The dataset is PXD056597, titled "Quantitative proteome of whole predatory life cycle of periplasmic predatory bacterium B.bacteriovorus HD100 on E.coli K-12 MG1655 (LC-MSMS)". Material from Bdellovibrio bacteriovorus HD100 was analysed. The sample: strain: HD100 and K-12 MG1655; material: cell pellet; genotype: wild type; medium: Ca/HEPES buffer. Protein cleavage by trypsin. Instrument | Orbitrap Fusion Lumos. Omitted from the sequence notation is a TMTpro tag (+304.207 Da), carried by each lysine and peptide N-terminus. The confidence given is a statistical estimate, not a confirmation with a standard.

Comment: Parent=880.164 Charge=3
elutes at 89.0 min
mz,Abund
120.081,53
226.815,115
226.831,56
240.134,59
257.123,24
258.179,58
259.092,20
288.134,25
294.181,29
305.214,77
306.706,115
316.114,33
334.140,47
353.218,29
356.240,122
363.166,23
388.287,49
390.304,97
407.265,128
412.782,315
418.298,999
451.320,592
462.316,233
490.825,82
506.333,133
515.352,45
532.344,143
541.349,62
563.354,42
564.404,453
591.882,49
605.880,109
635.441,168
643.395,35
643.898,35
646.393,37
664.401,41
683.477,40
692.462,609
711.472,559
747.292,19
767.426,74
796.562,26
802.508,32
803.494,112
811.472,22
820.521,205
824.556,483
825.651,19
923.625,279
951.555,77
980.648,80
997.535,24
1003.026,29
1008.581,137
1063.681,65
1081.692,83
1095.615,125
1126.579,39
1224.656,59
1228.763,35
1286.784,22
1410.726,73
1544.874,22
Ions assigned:
451.320	y1 +K
564.404	y2 +L
635.441	y3 +A
692.462	y4 +G
820.521	y5 +Q
951.555	y6 +M
1008.581	y7 +G
1095.615	y8 +S
1224.656	y9 +E
1410.726	y11 +GE
418.298	b1 +L
515.352	b2 +P
711.472	b4 +PV
824.556	b5 +L
923.625	b6 +V
980.648	b7 +G
1081.692	b8 +T
1228.763	b9 +F
803.494	y5-NH3
1063.681	b8-H2O
390.304	a1
683.477	a4
796.562	a5
257.123	QGA internal
259.092	EE internal
294.181	PPV internal
316.114	GEE internal
334.140	FGE internal
363.166	GTFG internal
407.265	PPVL internal
506.333	PPVLV internal
563.354	PPVLVG internal
120.081	immonium F
305.214	cleaved tag
Shortlist:
  LPPVLVGTFGEESGMQGALK | secure
Modified residues: only the fixed ones
Calculated mass: 2637.4697 Da
Share of listed intensity explained: 74%
Cleavages seen: 17 of 19
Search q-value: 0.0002
Residues the ladder does not order: P3-V4, G10-E11